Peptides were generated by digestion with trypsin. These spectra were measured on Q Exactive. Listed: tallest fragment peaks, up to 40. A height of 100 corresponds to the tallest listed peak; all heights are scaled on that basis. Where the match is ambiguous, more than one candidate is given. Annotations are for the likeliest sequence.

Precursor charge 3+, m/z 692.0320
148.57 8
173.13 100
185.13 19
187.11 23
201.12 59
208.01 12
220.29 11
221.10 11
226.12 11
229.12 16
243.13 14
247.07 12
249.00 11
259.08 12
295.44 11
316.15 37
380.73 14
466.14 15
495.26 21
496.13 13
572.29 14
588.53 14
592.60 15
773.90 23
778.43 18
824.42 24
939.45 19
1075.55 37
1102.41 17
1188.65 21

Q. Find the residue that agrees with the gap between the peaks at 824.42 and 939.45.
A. Here the gap is 115.03, a match for aspartate (D) with its residue mass of 115.03.

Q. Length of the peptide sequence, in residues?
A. A total of 18 residues.

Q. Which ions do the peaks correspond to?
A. 185.13 is y1 +R(+10), 495.26 is y3 +FY, 824.42 is y6 +LSE, 939.45 is y7 +D, 1075.55 is y8 +K(+8), 1188.65 is y9 +L, 773.90 is y13++, 201.12 is b2 +SL, 316.15 is b3 +D, 173.13 is a2, 229.12 is LD internal

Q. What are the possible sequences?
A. SLDVLSDGVLK(+8)DLSEFYR(+10), 99%

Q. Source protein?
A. Inhibitor of Bruton tyrosine kinase (IBTK, Q9P2D0), residues 911 to 928.

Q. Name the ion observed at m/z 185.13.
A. m/z 185.13, ion y1, the last residue (R), charge 1+.